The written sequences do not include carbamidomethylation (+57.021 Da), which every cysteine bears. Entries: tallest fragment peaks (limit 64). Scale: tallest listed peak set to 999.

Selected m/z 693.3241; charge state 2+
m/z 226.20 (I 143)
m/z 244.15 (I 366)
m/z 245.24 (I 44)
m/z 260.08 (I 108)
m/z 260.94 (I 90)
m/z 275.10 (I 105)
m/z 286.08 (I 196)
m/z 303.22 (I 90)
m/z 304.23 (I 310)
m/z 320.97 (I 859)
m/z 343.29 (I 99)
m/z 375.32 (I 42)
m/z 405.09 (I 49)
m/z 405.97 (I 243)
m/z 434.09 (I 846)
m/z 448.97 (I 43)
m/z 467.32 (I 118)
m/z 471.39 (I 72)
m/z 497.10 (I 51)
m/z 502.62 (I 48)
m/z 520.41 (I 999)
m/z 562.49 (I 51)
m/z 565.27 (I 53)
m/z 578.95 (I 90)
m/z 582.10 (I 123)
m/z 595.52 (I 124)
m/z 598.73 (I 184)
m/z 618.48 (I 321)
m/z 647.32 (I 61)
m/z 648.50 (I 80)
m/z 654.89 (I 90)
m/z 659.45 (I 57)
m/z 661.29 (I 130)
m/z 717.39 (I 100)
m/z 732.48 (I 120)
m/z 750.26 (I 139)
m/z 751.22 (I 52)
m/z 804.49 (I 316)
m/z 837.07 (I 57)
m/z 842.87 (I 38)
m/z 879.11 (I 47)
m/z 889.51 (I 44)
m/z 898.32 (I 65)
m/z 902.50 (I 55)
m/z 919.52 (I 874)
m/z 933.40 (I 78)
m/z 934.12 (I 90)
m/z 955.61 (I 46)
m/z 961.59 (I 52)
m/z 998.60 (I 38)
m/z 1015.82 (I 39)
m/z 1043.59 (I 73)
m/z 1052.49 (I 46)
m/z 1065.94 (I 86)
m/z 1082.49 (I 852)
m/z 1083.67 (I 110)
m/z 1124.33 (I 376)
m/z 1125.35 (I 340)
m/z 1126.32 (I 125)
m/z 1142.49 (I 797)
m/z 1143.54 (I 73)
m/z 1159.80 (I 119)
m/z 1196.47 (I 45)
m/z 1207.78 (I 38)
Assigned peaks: 244.15 y2 +PK, 343.29 y3 +V, 471.39 y4 +Q, 618.48 y5 +M[Oxidation], 717.39 y6 +V, 804.49 y7 +S, 919.52 y8 +D, 1082.49 y9 +Y, 1196.47 y10 +N, 598.73 y10^2, 304.23 b2 +[Acetyl]-FN, 467.32 b3 +Y, 582.10 b4 +D, 1043.59 b8, 1142.49 b9 +V, 226.20 y2-18, 902.50 y8-17, 286.08 b2-18, 565.27 b4-17, 750.26 b6-18, 898.32 b7-17, 1083.67 y9+i, 1143.54 b9+i
Proposed sequence: [Acetyl]-FNYDSVM[Oxidation]QVPK - fairly high, 85%
Elemental formula: C62H92N14O20S
Mass error: +0.2 ppm
Matched intensity: 47%
Backbone bonds with an ion: 9 of 10
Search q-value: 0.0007
Observed mass: 1384.634 Da
Residues the ladder does not order: P10-K11

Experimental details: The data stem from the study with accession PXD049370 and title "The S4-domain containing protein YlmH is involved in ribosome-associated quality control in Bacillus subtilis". The sample is from Bacillus subtilis subsp. subtilis str. 168. Conditions of this sample: strain: 168; material: cells; medium: LB; extract: anti-FLAG affinity pull-down, in-gel tryptic digest. Digest: trypsin. Measurements were performed with Q Exactive Plus as the instrument. Low-resolution MS/MS; allow 0.5 m/z on fragment masses.